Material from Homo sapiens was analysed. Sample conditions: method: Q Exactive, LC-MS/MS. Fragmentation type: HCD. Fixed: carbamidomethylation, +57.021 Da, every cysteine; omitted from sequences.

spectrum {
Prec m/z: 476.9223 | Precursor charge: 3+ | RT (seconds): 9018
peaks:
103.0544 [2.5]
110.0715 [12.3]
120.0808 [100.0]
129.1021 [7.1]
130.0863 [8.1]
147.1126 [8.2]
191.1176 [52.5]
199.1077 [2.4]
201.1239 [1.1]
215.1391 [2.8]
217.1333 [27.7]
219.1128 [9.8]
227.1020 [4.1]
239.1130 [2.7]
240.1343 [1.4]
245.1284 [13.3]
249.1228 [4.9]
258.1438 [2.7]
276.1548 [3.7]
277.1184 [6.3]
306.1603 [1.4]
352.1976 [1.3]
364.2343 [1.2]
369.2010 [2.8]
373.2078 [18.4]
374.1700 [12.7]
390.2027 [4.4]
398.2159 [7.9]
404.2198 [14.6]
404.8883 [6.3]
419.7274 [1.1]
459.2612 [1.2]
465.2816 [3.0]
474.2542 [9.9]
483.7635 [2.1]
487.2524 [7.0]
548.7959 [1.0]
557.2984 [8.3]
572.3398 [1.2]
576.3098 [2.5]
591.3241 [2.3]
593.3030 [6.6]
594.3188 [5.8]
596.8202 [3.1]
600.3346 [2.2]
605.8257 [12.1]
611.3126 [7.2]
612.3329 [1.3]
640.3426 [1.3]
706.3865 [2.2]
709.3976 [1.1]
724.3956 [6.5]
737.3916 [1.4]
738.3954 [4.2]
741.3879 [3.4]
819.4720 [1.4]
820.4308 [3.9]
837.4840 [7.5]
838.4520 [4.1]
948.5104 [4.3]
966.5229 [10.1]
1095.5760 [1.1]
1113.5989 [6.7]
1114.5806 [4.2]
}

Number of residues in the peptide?
The peptide has 12 residues.

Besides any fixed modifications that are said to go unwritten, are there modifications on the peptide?
None to report.

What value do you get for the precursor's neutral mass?
Result 1427.745 Da; calc: (m/z − 1.00728) × 3.

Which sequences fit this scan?
AFPFELLHTPEK
Estimated confidence: 99%

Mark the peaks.
y1+ = 147.11, y2+ = 276.15, y3+ = 373.21, y4+ = 474.25, y5+ = 611.31, y5++ = 306.16, y6+ = 724.40, y7+ = 837.48, y8+ = 966.52, y8++ = 483.76, y9+ = 1113.60, y9++ = 557.30, y10++ = 605.83, y10+++ = 404.22, b2+ = 219.11, y1-H2O+ = 129.10, y1-NH3+ = 130.09, y2-H2O+ = 258.14, y5-H2O+ = 593.30, y6-H2O+ = 706.39, y7-H2O+ = 819.47, y8-H2O+ = 948.51, y9-H2O+ = 1095.58, y10-H2O++ = 596.82, a2+ = 191.12, TP internal = 199.11, FP-CO internal = 217.13, PE internal = 227.10, HT internal = 239.11, FP internal = 245.13, FE-CO internal = 249.12, FE internal = 277.12, LHT internal = 352.20, LLH internal = 364.23, PFE internal = 374.17, FEL internal = 390.20, LLHT internal = 465.28, PFEL internal = 487.25, PFELL internal = 600.33, PFELLH internal = 737.39, immonium H = 110.07, immonium F = 120.08